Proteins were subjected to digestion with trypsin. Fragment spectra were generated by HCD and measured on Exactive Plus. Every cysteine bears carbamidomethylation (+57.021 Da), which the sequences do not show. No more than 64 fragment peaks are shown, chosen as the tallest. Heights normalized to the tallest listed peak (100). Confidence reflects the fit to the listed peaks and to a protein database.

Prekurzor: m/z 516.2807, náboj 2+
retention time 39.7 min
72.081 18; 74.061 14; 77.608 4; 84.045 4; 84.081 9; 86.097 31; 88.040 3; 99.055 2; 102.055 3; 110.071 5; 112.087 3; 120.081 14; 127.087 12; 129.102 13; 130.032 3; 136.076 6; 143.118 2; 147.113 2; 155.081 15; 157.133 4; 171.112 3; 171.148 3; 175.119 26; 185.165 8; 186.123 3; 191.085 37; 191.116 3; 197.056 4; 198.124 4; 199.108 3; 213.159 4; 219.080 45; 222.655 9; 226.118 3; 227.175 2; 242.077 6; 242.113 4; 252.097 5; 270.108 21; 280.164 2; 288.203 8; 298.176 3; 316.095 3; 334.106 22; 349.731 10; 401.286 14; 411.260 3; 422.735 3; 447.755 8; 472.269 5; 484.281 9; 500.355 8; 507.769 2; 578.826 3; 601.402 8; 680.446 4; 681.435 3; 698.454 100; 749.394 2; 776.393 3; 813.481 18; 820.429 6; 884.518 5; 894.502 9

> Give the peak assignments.
175.119 = y1 +R, 288.203 = y2 +L, 401.286 = y3 +I, 500.355 = y4 +V, 601.402 = y5 +T, 698.454 = y6 +P, 349.731 = y6++, 813.481 = y7 +D, 884.518 = y8 +A, 219.080 = b2 +M(ox)A, 334.106 = b3 +D, 680.446 = y6-H2O, 155.081 = b2-CH4SO, 270.108 = b3-CH4SO, 316.095 = b3-H2O, 191.085 = a2, 484.281 = parent-CH4SO++, 507.769 = parent-NH3++, 171.112 = int. PT-CO, 185.165 = int. VI-CO, 199.108 = int. PT, 213.159 = int. VI, 227.175 = int. IL, 280.164 = int. PTV-H2O, 298.176 = int. PTV, 411.260 = int. PTVI, 72.081 = imm. V, 74.061 = imm. T, 86.097 = imm. L/I, 88.040 = imm. D, 112.087 = imm. R-NH3

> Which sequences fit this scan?
M(ox)ADPTVILR
ID confidence: almost certain

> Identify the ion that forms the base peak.
The ion y6 accounts for m/z 698.454: the last 6 residues (PTVILR), charge 1+.

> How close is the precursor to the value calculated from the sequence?
Calculated m/z: 516.2813; error: -1.2 ppm.

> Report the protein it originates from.
Pyridoxal 5'-phosphate synthase subunit PdxS (pdxS, Q2RMJ0), residues 63 to 71 (not unique: other genes encoding it, 1).